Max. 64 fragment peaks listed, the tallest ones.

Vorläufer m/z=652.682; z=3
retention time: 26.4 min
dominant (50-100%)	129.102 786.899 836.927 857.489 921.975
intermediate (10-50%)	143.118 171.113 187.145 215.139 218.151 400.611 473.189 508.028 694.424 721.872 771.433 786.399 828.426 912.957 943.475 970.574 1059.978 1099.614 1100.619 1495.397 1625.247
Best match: LGLTEDDLELYGKYKAK
Confidence: 0.99
Mods: none; Calculated mass: 1955.0252 Da; Share of listed intensity explained: 75%; Organism: Eubacterium maltosivorans; Residues whose order the peaks leave open: D6-L8, G12-K15, A16-K17
Marked peaks: 836.927 y14^2 | 129.102 y1-H2O | 921.975 y16^2 | 857.489 y7 | 171.113 b2 | 694.424 y6 | 721.872 y12^2 | 970.574 y8 | 786.399 y13^2 | 1100.619 y9 isotope | 1099.614 y9 | 143.118 a2 | 215.139 internal-LT | 187.145 internal-LT-CO | 218.151 y2 | 473.189 internal-EDDL

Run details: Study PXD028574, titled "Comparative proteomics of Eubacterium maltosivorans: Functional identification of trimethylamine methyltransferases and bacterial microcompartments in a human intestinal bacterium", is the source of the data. Organism(s): Eubacterium maltosivorans. Sample conditions: material: cells; medium: basal medium with 2.5 g/L peptone and 2.5 g/L yeast extract; time: late exponential phase. Digest: trypsin. Spectra from Orbitrap Exploris 480, fragmentation method HCD.